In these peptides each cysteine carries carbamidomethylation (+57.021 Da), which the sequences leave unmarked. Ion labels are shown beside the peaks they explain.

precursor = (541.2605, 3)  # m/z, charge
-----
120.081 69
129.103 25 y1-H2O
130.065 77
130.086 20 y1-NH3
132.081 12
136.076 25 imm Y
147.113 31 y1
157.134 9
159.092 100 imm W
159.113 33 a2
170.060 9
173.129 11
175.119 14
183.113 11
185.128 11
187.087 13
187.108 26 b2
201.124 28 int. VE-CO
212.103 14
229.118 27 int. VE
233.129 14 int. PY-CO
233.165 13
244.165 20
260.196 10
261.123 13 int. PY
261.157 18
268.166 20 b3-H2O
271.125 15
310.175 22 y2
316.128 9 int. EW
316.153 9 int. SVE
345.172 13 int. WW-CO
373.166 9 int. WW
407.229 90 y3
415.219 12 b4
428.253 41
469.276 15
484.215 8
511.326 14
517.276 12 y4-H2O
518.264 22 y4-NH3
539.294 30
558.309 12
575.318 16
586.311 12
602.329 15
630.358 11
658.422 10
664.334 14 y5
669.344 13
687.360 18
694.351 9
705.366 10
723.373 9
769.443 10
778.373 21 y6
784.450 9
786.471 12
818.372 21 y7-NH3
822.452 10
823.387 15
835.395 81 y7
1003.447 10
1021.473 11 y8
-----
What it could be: {"VSVEWWGNEQPYK": "high"}
Modifications: none
Chemical formula: C76H104N18O22
Precursor error: +1.5 ppm
Explained intensity: 53%
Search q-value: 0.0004
Precursor neutral mass: 1620.760 Da
Order not fixed by the main ion series: V1-S2, V3-E4, E9-Q10

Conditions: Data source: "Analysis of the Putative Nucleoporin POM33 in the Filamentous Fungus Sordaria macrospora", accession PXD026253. The sample was obtained from Sordaria macrospora. Mycelium grown 3 d in liquid BMM; anti-TagRFP-T immunoprecipitation on Protein G Dynabeads; SDS-PAGE, lanes cut into 4 pieces, tryptic in-gel digestion, C18 StageTips; nanoLC C18 94 min gradient, Q Exactive HF, top10 HCD DDA; MaxQuant LFQ. Experimental condition: material: mycelium; medium: biomalt maize medium (BMM), liquid; time: 3 days growth; extract: anti-TagRFP-T pulldown, in-gel tryptic digest. Proteins were cut into peptides with trypsin. What were the spectra measured on? Q Exactive HF. Where isotope peaks gave a fragment's charge, it was converted to its singly charged m/z.